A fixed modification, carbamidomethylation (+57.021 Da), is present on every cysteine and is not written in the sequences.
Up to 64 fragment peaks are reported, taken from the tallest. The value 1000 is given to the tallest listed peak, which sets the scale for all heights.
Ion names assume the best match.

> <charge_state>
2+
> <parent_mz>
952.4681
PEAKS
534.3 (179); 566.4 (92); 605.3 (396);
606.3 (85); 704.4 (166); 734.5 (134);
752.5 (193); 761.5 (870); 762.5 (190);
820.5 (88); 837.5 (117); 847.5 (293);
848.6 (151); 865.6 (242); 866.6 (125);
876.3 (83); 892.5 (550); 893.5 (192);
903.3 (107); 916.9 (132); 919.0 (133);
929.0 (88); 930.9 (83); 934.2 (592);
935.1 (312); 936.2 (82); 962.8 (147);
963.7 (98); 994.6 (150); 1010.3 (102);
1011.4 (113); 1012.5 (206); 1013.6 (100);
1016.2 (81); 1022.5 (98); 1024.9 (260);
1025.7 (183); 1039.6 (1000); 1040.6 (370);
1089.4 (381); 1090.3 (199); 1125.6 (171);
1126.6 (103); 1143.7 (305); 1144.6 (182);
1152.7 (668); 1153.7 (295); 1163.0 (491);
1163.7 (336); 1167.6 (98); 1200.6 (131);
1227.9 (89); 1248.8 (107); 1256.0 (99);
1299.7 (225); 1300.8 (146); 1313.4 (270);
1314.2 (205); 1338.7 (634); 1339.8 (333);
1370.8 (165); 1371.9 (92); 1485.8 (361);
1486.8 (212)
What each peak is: {"534.3": "y5", "605.3": "y6", "704.4": "y7", "761.5": "y8", "892.5": "y9", "1039.6": "y10", "1152.7": "y11", "1338.7": "y12", "1485.8": "y13", "566.4": "b5", "752.5": "b6", "865.6": "b7", "1012.5": "b8", "1143.7": "b9", "1200.6": "b10", "1299.7": "b11", "1370.8": "b12", "1022.5": "y10-NH3", "734.5": "b6-H2O", "847.5": "b7-H2O", "994.6": "b8-H2O", "1125.6": "b9-H2O", "837.5": "a7", "606.3": "y6 M+1", "762.5": "y8 M+1", "848.6": "b7-H2O M+1", "866.6": "b7 M+1", "893.5": "y9 M+1", "1013.6": "b8 M+1", "1040.6": "y10 M+1", "1126.6": "b9-H2O M+1", "1144.6": "b9 M+1", "1153.7": "y11 M+1", "1300.8": "b11 M+1", "1339.8": "y12 M+1", "1371.9": "b12 M+1", "1486.8": "y13 M+1"}
Putative IDs:
  FTGLFWLFMGVANSDAK (confidence 99%)
PTMs: none
Matched intensity: 67%
Bonds covered: 9 of 16
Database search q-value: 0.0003
Observed mass: 1902.922 Da
Residues whose order the peaks leave open: F1-L4, N13-K17

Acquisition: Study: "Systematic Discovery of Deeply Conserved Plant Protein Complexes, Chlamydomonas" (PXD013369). Biological source: Chlamydomonas reinhardtii. Experimental condition: run type: fraction series; strain: UTEX 2337 (cell wall-less); material: whole cells; extract: nuclear extract (CelLytic PN kit); method: size exclusion fractionation (BioSep-SEC-s4000), Orbitrap Fusion; fraction: 34. Proteins were subjected to digestion with trypsin. Fragment tolerance: 0.5 m/z.